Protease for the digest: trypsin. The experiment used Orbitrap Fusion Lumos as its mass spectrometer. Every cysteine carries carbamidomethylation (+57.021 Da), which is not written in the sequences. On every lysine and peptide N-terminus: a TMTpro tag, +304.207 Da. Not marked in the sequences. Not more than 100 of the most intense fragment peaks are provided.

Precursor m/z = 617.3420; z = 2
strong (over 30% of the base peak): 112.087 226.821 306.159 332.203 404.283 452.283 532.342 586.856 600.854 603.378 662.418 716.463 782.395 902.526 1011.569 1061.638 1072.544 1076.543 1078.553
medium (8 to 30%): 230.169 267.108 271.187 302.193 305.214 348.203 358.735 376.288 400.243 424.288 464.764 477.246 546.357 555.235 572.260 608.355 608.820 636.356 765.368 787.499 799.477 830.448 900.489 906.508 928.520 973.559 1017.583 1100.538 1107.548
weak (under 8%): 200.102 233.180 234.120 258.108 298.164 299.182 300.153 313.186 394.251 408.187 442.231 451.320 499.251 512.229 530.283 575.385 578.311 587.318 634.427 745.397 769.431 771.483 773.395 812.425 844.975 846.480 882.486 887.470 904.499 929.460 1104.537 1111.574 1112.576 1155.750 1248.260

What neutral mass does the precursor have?
The neutral mass is 1232.669 Da, from (m/z − 1.00728) × 2.

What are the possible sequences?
{"FPLHEMR": 0.90}

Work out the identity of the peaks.
m/z 112.087: immonium R-NH3
m/z 305.214: cleaved tag
m/z 306.159: y2
m/z 400.243: b4 2+
m/z 424.288: a1
m/z 452.283: b1
m/z 464.764: b5 2+
m/z 530.283: b6 2+
m/z 555.235: y4-NH3
m/z 572.260: y4
m/z 608.820: p-NH3 2+
m/z 634.427: a3
m/z 662.418: b3
m/z 765.368: y6-NH3
m/z 771.483: a4
m/z 782.395: y6
m/z 799.477: b4
m/z 928.520: b5